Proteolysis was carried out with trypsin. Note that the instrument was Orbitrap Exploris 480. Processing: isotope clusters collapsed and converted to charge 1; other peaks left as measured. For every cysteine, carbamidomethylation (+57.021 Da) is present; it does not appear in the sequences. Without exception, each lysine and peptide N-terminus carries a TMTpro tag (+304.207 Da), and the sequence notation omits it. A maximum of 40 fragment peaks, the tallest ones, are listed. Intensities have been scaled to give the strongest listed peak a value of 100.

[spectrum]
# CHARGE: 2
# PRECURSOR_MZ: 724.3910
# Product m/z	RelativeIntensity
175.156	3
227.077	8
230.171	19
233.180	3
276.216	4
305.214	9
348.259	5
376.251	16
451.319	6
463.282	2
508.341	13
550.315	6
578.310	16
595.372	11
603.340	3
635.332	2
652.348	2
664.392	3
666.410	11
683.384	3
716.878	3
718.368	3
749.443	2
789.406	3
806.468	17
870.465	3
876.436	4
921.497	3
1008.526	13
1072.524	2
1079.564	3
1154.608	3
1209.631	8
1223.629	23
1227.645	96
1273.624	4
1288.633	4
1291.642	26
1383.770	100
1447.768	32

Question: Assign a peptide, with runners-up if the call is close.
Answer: ASDGM[+15.9949]ASGK [99%]

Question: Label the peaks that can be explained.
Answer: 305.21 [tag ion]; 348.26 [a1]; 376.25 [b1]; 451.32 [y1]; 463.28 [b2]; 508.34 [y2]; 550.32 [a3]; 578.31 [b3]; 595.37 [y3]; 635.33 [b4]; 666.41 [y4]; 718.37 [b5-CH4SO]; 749.44 [y5-CH4SO]; 789.41 [b6-CH4SO]; 806.47 [y6-CH4SO]; 870.47 [y6]; 876.44 [b7-CH4SO]; 921.50 [y7-CH4SO]; 1008.53 [y8-CH4SO]; 1072.52 [y8]; 1447.77 [precursor]

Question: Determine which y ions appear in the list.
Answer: y1, y2, y3, y4, y6 and y8.